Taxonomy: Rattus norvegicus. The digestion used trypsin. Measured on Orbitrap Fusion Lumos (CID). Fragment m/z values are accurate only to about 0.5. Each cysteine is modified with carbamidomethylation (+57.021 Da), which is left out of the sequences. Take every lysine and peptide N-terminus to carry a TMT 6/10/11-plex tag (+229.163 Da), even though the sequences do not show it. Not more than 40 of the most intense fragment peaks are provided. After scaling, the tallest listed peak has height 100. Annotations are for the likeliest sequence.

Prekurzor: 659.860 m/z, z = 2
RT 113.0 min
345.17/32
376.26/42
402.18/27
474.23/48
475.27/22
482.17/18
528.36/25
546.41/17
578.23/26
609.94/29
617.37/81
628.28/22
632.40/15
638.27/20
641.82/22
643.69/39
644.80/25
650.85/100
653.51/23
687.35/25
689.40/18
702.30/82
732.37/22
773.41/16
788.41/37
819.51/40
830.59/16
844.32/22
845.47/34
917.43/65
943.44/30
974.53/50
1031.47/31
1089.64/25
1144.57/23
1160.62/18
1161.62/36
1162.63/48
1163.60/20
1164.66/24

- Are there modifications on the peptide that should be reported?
  No, none.

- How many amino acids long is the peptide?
  10 residues in total.

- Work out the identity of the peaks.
  b1 (345.17) | y3 (402.18) | b4 (632.40) | p-18(2+) (650.85) | y6 (687.35) | b5 (689.40) | b6 (788.41) | b7 (917.43) | y9 (974.53) | b8 (1031.47) | b9 (1144.57)

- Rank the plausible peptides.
  DSSLGVENLR
Certainty: secure
Alternative assignments: none

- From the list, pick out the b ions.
  b1, b4, b5, b6, b7, b8 and b9.

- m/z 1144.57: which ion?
  The peak at m/z 1144.57 comes from b9, that is, the first 9 residues (DSSLGVENL), charge 1+.

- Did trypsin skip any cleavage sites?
  No missed cleavages.